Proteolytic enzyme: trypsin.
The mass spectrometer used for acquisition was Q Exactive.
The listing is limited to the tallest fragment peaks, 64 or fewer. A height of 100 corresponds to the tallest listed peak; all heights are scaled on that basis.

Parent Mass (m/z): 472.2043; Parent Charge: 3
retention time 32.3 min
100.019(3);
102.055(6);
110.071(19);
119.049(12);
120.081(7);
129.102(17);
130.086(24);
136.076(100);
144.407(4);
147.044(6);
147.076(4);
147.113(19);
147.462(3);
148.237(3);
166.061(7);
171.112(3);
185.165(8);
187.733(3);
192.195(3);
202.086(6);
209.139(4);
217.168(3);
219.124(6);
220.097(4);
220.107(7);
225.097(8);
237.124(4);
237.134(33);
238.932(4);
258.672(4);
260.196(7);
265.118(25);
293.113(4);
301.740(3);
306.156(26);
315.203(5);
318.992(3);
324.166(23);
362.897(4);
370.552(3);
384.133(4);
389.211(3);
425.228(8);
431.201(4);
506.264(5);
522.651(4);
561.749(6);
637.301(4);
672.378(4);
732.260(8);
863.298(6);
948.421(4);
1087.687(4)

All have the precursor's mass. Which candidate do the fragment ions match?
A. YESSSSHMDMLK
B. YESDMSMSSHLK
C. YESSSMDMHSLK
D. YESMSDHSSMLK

A

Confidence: 0.99
Fragment annotation: {"imm. Y": 136.08, "a(2)": 265.12, "y(1)-NH3": 130.09, "y(1)": 147.11, "imm. H": 110.07, "y(1)-H2O": 129.10, "SH internal": 225.10, "y(2)": 260.20, "imm. E": 102.06, "y(10)++": 561.75, "y(4)": 506.26, "HMD internal": 384.13, "b(2)": 293.11, "y(7)++": 431.20, "y(8)": 948.42, "y(5)": 637.30}